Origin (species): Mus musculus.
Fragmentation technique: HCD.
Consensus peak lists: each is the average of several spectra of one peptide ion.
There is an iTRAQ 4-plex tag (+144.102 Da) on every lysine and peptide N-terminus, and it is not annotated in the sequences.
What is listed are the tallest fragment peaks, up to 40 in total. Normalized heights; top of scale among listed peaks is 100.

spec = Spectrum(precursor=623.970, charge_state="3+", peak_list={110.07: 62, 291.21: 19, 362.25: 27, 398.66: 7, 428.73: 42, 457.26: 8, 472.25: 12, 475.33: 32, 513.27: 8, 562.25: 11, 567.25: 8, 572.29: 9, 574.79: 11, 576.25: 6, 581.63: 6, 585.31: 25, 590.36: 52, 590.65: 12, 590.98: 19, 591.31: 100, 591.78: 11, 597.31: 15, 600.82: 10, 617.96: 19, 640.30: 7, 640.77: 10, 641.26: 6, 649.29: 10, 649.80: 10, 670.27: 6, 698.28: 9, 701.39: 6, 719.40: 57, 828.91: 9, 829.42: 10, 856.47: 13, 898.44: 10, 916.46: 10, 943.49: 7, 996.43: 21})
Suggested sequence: RS(+79.97)SDGSLSHEDLAK
Posterior probability: 0.55
Lower-ranked matches: RSS(+79.97)DGSLSHEDLAK (0.35); RSSDGS(+79.97)LSHEDLAK (0.05)
These differ only in where the modification sits.
Identified fragments, taking the likeliest candidate: 291.21 (y(1)); 362.25 (y(2)); 475.33 (y(3)); 590.36 (y(4)); 719.40 (y(5)); 856.47 (y(6)); 428.73 (y(6)++); 943.49 (y(7)); 472.25 (y(7)++); 600.82 (y(10)++); 670.27 (b(4)); 576.25 (b(9)++); 640.77 (b(10)++); 698.28 (b(11)++); 701.39 (y(5)-H2O); 457.26 (b(3)-H3PO4); 398.66 (b(6)-H2O++); 916.46 (b(8)-H3PO4); 996.43 (b(8)-H2O); 567.25 (b(9)-H2O++); 591.78 (b(10)-H3PO4++); 649.29 (b(11)-H3PO4++); 591.31 (prec-H3PO4+++); 617.96 (prec-H2O+++); 110.07 (imm. H); 649.80 (b(11)-H3PO4++ isotope)